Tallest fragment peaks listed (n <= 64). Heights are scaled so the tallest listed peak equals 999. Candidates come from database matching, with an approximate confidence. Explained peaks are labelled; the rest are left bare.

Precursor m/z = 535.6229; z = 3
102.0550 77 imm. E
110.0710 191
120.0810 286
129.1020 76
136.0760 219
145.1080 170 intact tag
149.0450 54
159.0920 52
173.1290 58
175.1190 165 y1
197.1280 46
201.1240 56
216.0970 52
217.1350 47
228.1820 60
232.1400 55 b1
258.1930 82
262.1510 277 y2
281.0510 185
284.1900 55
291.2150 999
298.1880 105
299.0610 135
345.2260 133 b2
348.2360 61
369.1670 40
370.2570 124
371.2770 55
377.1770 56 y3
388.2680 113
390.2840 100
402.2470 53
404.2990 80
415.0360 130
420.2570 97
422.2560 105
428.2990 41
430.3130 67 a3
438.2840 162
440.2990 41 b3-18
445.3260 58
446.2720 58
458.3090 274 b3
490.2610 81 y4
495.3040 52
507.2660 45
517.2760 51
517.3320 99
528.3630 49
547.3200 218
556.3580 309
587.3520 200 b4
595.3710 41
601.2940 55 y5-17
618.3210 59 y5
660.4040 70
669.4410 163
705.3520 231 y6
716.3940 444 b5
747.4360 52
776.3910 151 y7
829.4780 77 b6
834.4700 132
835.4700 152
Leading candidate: (itraq4)-SLLEELASQLDSR (99%)
Mods: an iTRAQ 4-plex tag on the N-terminus
Molecular formula: C65[13C]3H117N18[15N]O25
Monoisotopic mass: 1603.8539 Da
Precursor mass error: -4.4 ppm
Bonds covered: 12 of 12
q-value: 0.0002
Protein: Golgin subfamily A member 4 (Golga4, Q91VW5)
Precursor neutral mass: 1603.847 Da
Order not shown by the fragments: none

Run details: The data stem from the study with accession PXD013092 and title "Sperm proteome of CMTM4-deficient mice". Sample from Mus musculus. Sample conditions: material: sperm; itraq mix: Cmtm4 knockout and wild type. Enzyme used for proteolysis: trypsin. Tandem mass spectra were obtained on Q Exactive.